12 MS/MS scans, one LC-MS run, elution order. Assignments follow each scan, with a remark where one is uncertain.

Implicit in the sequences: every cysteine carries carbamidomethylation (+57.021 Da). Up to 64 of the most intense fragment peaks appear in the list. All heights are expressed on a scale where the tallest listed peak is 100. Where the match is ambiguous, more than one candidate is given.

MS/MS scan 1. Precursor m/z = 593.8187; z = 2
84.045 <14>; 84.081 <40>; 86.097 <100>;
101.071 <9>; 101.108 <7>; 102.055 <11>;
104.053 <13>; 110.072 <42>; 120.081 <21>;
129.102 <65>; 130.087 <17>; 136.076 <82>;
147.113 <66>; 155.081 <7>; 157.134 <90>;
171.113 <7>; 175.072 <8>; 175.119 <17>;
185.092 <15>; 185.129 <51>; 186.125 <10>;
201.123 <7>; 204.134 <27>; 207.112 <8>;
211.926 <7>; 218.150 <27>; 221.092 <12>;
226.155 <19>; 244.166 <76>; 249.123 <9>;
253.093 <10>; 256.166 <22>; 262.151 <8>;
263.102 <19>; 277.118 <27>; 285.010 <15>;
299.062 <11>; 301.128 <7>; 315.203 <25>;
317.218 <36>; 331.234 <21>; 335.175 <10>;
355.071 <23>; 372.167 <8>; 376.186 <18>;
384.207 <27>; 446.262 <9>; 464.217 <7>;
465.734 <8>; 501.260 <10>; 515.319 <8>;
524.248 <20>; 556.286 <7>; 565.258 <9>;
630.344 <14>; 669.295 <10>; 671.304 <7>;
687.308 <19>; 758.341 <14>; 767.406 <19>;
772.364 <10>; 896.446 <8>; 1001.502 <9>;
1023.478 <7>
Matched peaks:
- immonium K-NH3, 84.081
- immonium L/I, 86.097
- immonium K, 101.108
- immonium H, 110.072
- y1-H2O, 129.102
- y1-NH3, 130.087
- immonium Y, 136.076
- y1, 147.113
- a2, 157.134
- int(VA), 171.113
- b2, 185.129
- int(TV), 201.123
- y2-H2O, 226.155
- y2, 244.166
- int(HD), 253.093
- b3, 256.166
- int(YH), 301.128
- y3, 315.203
- int(AYH), 372.167
- y7++, 384.207
- y8++, 465.734
- y9++, 501.260
- y5, 515.319
- b5, 556.286
- y6, 630.344
- y7, 767.406
- b7, 772.364
- y9, 1001.502
Interpretation: AIAYHDTVAPK picked at isotope +1
Estimated probability: 99%
Other candidates: nothing close
Bond coverage: 9 of 10

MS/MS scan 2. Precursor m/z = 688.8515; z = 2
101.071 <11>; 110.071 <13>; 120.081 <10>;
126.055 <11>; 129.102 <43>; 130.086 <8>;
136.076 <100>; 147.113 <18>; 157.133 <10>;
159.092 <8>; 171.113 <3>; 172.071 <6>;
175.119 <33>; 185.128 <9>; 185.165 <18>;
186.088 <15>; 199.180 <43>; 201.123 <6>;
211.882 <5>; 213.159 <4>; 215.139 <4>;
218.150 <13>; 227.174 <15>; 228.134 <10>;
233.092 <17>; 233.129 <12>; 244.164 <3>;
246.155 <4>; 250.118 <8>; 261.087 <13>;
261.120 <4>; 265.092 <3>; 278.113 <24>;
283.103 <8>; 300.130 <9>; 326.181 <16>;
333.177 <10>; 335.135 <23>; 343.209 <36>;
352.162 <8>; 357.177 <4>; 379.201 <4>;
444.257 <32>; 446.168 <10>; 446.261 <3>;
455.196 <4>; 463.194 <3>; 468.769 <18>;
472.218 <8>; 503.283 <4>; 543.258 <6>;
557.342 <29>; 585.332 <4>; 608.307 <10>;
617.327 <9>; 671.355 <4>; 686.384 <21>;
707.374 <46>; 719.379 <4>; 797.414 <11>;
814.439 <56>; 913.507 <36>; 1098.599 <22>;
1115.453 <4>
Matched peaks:
- immonium Q, 101.071
- immonium Y, 136.076
- int(NG), 172.071
- y1, 175.119
- int(GQ), 186.088
- int(IT), 215.139
- int(QV), 228.134
- y2, 246.155
- a2, 250.118
- b2-NH3, 261.087
- b2, 278.113
- int(NGQ), 300.130
- y3-NH3, 326.181
- b3, 335.135
- y3, 343.209
- int(VQE), 357.177
- y4, 444.257
- b4-NH3, 446.168
- b4, 463.194
- y5, 557.342
- y6, 686.384
- y7-NH3, 797.414
- y7, 814.439
- y8, 913.507
- y10, 1098.599
Interpretation: YNGQVQEITPAR picked at isotope +1
Estimated probability: 99%
Other candidates: nothing close
Bond coverage: 10 of 11

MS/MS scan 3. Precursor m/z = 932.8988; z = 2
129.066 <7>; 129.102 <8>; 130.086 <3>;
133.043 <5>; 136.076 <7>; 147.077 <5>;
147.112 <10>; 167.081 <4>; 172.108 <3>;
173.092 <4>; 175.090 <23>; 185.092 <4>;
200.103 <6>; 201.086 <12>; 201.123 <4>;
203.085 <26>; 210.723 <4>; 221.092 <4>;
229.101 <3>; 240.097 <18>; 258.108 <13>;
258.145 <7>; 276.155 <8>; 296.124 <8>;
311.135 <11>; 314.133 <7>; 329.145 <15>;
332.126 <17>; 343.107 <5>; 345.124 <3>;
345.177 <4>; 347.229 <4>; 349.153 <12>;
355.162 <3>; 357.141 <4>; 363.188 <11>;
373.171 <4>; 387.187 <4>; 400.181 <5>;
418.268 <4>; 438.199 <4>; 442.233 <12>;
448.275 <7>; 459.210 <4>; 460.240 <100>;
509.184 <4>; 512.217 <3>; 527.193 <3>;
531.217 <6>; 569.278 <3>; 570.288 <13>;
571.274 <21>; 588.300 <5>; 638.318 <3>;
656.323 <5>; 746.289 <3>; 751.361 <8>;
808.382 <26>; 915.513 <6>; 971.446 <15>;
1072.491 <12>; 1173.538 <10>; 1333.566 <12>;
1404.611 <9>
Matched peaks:
- y1-H2O, 129.102
- y1-NH3, 130.086
- immonium C(cam), 133.043
- immonium Y, 136.076
- y1, 147.112
- int(PS-H2O), 167.081
- int(QA-CO), 172.108
- int(AE-CO), 173.092
- a2, 175.090
- int(PS), 185.092
- int(QA), 200.103
- int(AE), 201.086
- b2, 203.085
- int(YG), 221.092
- int(EQ-H2O), 240.097
- int(EQ), 258.108
- y2-H2O, 258.145
- y2, 276.155
- int(PSE-H2O), 296.124
- int(AEQ-H2O), 311.135
- int(PSE), 314.133
- int(AEQ), 329.145
- b3, 332.126
- y3-H2O, 345.177
- int(GYQ), 349.153
- y3, 363.188
- int(AEQA), 400.181
- y4-H2O, 442.233
- y4, 460.240
- int(YGYQ), 512.217
- b5, 531.217
- y5-H2O, 570.288
- y5-NH3, 571.274
- y5, 588.300
- y6, 751.361
- y7, 808.382
- y8, 971.446
- y9, 1072.491
- y10, 1173.538
- y11, 1333.566
- y12, 1404.611
Interpretation: MAEQACTTYGYQPSEK picked at isotope +1
Estimated probability: 99%
Other candidates: nothing close
Bond coverage: 14 of 15

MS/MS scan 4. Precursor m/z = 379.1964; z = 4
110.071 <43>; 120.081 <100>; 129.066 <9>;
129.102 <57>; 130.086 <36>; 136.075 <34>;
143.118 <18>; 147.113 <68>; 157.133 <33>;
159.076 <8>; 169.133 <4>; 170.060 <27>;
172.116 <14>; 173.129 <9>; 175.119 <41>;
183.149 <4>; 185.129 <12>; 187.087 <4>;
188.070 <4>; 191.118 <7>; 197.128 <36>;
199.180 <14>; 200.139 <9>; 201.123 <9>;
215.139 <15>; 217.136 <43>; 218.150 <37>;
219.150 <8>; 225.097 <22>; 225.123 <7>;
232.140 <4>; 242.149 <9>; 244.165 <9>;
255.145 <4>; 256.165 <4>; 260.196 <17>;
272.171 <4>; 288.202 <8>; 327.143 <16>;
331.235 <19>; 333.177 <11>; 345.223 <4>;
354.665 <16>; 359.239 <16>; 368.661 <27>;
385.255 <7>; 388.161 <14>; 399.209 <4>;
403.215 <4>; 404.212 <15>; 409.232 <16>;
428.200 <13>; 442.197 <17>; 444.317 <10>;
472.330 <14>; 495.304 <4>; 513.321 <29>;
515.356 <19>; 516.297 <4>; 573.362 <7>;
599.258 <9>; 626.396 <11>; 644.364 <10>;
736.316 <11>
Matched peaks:
- immonium H, 110.071
- immonium F, 120.081
- y1-H2O, 129.102
- y1-NH3, 130.086
- immonium Y, 136.075
- y1, 147.113
- int(IA-CO), 157.133
- int(IA), 185.129
- y2-H2O, 200.139
- y2-NH3, 201.123
- y2, 218.150
- b2, 225.097
- y3, 333.177
- b6++, 368.661
- b3, 388.161
- y4, 404.212
- b7++, 442.197
- b5, 599.258
- b6, 736.316
Interpretation: SHYPNHFIIADAK picked at isotope +1
Estimated probability: 99%
Other candidates: nothing close
Bond coverage: 9 of 12

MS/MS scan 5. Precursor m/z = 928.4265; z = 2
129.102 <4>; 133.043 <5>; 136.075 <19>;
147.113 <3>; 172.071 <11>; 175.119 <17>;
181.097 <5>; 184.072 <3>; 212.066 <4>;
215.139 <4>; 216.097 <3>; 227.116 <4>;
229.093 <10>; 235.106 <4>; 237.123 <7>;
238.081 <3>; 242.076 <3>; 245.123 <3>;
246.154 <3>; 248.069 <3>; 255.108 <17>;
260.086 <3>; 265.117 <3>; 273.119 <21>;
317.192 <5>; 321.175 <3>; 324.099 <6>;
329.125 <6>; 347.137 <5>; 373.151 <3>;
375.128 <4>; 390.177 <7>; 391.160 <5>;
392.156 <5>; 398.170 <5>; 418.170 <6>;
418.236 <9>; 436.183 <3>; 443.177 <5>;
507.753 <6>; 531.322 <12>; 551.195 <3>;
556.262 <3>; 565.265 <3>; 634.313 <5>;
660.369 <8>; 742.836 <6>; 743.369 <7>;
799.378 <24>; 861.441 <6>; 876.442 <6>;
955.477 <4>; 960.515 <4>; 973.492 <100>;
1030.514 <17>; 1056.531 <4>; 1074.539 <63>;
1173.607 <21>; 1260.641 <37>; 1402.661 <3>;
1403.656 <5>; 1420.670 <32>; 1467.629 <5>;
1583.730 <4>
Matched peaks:
- y1-H2O, 129.102
- immonium Y, 136.075
- y1, 147.113
- b2-NH3, 212.066
- b2, 229.093
- y3, 321.175
- b3-NH3, 375.128
- b3, 392.156
- y6, 634.313
- y8, 861.441
- y9, 960.515
Interpretation: NNYNEMEVNLNQASSK picked at isotope +1
Estimated probability: 75%
Other candidates: nothing close

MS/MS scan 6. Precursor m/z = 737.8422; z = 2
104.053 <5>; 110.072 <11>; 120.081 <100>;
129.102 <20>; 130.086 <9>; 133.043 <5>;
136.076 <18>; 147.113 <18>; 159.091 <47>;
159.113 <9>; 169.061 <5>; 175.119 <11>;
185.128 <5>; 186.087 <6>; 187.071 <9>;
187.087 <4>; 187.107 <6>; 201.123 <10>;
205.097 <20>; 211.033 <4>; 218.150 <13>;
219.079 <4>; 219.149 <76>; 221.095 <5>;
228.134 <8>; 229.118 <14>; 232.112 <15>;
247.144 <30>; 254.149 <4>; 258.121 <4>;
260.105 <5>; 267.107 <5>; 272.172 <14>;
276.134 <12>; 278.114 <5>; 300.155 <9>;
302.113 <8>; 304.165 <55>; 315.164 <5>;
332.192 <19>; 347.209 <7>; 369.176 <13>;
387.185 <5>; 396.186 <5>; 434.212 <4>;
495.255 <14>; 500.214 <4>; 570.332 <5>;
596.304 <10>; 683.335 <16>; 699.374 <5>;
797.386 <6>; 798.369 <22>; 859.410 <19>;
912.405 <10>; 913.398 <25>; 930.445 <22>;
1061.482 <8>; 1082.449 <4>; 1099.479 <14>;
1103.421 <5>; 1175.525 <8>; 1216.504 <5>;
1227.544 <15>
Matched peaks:
- immonium F, 120.081
- y1-H2O, 129.102
- y1-NH3, 130.086
- immonium Y, 136.076
- y1, 147.113
- immonium W, 159.091
- int(NA), 186.087
- y2-NH3, 201.123
- int(FG), 205.097
- y2, 218.150
- a2, 219.149
- b2, 247.144
- int(AW), 258.121
- int(FGA), 276.134
- int(YN), 278.114
- int(WD), 302.113
- b3, 304.165
- y3-NH3, 315.164
- y3, 332.192
- y4, 495.255
- y5, 596.304
- y6, 683.335
- y7, 798.369
- y8, 913.398
- y9-NH3, 1082.449
- y9, 1099.479
Interpretation: VFGAWDN[Deamidated]STYNAK picked at isotope +1
Estimated probability: 90%
Other candidates: nothing close
Bond coverage: 11 of 12

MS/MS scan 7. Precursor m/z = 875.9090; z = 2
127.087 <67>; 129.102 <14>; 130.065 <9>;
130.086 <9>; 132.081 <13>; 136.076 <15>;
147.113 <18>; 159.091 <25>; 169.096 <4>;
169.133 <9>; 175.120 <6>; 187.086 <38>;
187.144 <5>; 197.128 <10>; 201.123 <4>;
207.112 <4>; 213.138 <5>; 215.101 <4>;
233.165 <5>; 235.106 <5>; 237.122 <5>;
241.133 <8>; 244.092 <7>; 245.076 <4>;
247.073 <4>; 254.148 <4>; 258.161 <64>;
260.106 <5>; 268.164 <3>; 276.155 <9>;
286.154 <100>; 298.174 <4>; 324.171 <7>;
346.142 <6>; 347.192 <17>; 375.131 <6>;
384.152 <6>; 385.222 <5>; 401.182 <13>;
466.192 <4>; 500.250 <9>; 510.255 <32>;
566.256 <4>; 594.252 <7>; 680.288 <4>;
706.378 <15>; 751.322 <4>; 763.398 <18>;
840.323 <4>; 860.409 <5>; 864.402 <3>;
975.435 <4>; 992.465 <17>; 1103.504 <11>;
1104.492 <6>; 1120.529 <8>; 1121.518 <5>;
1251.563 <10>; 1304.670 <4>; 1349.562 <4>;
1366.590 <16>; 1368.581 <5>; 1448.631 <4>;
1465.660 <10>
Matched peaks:
- y1-H2O, 129.102
- y1-NH3, 130.086
- immonium Y, 136.076
- y1, 147.113
- a2, 187.144
- b2-H2O, 197.128
- y2-NH3, 201.123
- b3-H2O, 298.174
- y6, 680.288
- y7, 751.322
- y8, 864.402
Interpretation: ITTYDEYLASDEMAK picked at isotope +1
Estimated probability: 60%
Other candidates: MERDRAQLM[Oxidation]AEQEK (10%)
Another sequence also explains some of the peaks.

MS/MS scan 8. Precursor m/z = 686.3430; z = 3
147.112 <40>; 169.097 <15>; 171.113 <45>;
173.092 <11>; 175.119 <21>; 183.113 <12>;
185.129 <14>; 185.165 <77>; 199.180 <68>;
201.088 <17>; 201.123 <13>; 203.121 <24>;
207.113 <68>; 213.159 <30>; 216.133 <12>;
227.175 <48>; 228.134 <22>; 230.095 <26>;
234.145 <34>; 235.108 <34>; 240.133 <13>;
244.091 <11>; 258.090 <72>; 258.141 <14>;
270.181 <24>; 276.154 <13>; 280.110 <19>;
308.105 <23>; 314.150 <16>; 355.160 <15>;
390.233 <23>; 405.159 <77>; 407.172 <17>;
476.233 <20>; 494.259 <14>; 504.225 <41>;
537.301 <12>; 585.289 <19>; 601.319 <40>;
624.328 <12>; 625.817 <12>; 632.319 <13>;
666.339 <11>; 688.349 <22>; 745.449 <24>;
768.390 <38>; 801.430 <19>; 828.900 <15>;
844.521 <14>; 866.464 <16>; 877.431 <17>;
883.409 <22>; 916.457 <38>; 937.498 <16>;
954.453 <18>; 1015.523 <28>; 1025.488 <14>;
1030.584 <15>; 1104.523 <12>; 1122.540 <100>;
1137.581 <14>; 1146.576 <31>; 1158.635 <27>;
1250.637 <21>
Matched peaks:
- y1, 147.112
- b2, 171.113
- y2-H2O, 216.133
- y2, 234.145
- int(PAA), 240.133
- int(ADG), 244.091
- int(PAAD), 355.160
- y4, 390.233
- int(PCF), 405.159
- int(CFV), 407.172
- int(PCFV), 504.225
- y5, 537.301
- y17+++, 585.289
- y6, 624.328
- y13++, 625.817
- int(PCFVK), 632.319
- y8, 768.390
- y16++, 828.900
- y17++, 877.431
- y9, 883.409
- y10, 954.453
- y11, 1025.488
- y12-H2O, 1104.523
- y12, 1122.540
- y13, 1250.637
Interpretation: IGMPCFVKPAADGSSFGVSK picked at isotope +2
Estimated probability: 99%
Other candidates: nothing close
Bond coverage: 14 of 19

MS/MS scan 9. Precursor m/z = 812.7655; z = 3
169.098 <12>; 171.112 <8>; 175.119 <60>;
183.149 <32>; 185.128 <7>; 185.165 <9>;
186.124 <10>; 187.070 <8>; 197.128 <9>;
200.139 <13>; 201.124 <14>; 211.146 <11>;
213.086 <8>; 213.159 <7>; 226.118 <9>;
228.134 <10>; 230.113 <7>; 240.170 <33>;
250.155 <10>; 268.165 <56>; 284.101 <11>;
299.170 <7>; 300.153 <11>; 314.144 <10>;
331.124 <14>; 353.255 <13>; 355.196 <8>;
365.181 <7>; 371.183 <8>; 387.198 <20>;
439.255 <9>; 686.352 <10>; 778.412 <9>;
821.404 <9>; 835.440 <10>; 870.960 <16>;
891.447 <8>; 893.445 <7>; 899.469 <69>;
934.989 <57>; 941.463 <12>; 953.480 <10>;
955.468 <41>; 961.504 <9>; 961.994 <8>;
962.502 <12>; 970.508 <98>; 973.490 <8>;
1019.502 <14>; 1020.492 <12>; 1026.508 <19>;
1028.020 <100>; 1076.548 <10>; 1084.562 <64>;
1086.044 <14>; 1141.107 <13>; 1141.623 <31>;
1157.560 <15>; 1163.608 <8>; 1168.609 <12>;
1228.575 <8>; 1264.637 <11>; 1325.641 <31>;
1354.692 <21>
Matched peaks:
- y1, 175.119
- int(PL-CO), 183.149
- int(AI), 185.128
- int(DA), 187.070
- int(NI-CO), 200.139
- int(VT), 201.124
- int(PL), 211.146
- int(PD), 213.086
- int(NI), 228.134
- a3, 240.170
- b3-H2O, 250.155
- b3, 268.165
- int(NAI), 299.170
- int(LDA), 300.153
- int(AGAN), 314.144
- y3, 387.198
- int(PLLD), 439.255
- y11++, 686.352
- y13++, 778.412
- y14++, 835.440
- y15++, 870.960
- y16++, 899.469
- y17++, 934.989
- y18-H2O++, 961.504
- y18-NH3++, 961.994
- y18-NH3++ M+1, 962.502
- y18++, 970.508
- y19-NH3++, 1019.502
- y19++, 1028.020
- y20++, 1084.562
- y21++, 1141.107
- y10-NH3, 1168.609
- y11-NH3, 1354.692
Interpretation: GPLLDAAGANAIWNITNVTRPDR picked at isotope +1
Estimated probability: 99%
Other candidates: nothing close
Bond coverage: 12 of 22

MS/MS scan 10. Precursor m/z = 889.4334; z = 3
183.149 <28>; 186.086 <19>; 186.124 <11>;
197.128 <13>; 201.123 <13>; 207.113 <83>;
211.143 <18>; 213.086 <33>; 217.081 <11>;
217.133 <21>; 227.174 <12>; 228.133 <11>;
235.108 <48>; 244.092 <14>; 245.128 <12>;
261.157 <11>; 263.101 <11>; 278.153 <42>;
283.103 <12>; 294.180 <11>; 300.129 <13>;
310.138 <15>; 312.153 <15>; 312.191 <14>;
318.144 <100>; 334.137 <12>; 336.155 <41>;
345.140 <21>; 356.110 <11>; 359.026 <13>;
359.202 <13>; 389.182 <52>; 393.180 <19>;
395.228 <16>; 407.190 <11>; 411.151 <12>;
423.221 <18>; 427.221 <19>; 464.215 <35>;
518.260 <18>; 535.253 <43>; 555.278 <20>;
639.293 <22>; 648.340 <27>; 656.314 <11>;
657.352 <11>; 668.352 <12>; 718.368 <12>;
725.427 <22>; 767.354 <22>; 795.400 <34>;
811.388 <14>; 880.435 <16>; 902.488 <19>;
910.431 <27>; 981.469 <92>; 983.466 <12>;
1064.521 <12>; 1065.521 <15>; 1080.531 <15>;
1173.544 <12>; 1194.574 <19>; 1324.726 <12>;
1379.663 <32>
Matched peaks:
- int(PI-CO), 183.149
- int(GQ), 186.086
- a2, 207.113
- int(PI), 211.143
- int(PD), 213.086
- int(TD), 217.081
- b2, 235.108
- int(DQ), 244.092
- int(FL), 261.157
- int(DF), 263.101
- y2, 278.153
- int(PIT-H2O), 294.180
- int(GQN), 300.129
- int(PDP), 310.138
- int(PIT), 312.191
- b3-H2O, 318.144
- int(ADF), 334.137
- b3, 336.155
- int(TDQ), 345.140
- b4-H2O, 389.182
- y3, 393.180
- b4, 407.190
- int(PDPI), 423.221
- int(DPIT), 427.221
- y4, 464.215
- y5, 535.253
- int(PITDQ), 555.278
- int(PDPITD), 639.293
- y6, 648.340
- y7, 795.400
- b8-H2O, 811.388
- y8, 910.431
- y9, 981.469
- y10, 1080.531
- b11, 1173.544
- y11, 1194.574
- y13, 1379.663
Interpretation: SFTAPDPITDQIGQNVADFLAADMK picked at isotope +1
Estimated probability: 99%
Other candidates: nothing close
Bond coverage: 15 of 24

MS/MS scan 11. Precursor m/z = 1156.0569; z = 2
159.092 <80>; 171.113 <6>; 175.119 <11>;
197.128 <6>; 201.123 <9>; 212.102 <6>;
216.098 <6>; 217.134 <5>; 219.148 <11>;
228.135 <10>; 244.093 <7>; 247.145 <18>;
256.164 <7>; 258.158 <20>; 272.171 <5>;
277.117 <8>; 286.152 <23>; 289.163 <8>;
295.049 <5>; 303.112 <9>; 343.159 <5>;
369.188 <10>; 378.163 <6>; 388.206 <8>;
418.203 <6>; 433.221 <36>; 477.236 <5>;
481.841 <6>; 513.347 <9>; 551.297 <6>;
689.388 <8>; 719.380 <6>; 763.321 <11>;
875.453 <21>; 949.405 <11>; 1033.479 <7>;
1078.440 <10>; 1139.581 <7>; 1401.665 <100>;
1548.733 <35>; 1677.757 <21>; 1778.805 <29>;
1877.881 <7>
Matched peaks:
- immonium W, 159.092
- y1, 175.119
- int(VT), 201.123
- int(EN-CO), 216.098
- a2, 219.148
- int(EN), 244.093
- b2, 247.145
- int(EF), 277.117
- y2, 289.163
- int(TEF), 378.163
- y3, 418.203
- b3, 433.221
- int(VTEF), 477.236
- y6, 763.321
- y7, 949.405
- y8, 1078.440
- y11, 1401.665
- y12, 1548.733
- y13, 1677.757
- y14, 1778.805
- y15, 1877.881
Interpretation: FVWVTEFPLLEWSEEENR picked at isotope +1
Estimated probability: 99%
Other candidates: nothing close
Bond coverage: 12 of 17

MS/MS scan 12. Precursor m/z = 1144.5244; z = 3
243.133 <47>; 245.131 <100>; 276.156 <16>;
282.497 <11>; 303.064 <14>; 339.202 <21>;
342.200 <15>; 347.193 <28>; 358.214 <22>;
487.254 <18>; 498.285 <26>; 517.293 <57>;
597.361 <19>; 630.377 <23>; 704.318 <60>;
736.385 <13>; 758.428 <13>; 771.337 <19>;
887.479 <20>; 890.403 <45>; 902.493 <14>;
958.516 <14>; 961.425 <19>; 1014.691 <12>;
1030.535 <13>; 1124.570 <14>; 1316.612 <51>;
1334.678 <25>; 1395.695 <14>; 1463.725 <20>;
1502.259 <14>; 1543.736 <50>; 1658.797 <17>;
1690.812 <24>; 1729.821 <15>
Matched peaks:
- b2, 245.131
- y2, 276.156
- y7-H2O++, 342.200
- y3, 347.193
- b3, 358.214
- b4, 487.254
- y5, 517.293
- y6, 630.377
- y8, 758.428
- y9, 887.479
- y10, 958.516
- y14, 1334.678
- y15, 1463.725
Interpretation: MLLEEETECFCFLAGHESFAAAEGAIGIAEK picked at isotope +1
Estimated probability: 90%
Other candidates: nothing close
Bond coverage: 12 of 30

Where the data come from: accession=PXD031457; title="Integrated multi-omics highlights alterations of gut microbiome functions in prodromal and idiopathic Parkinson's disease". Sample details: organism: human gut metagenome; material: feces. The proteins were cleaved with trypsin. Spectra were acquired on Q Exactive HF.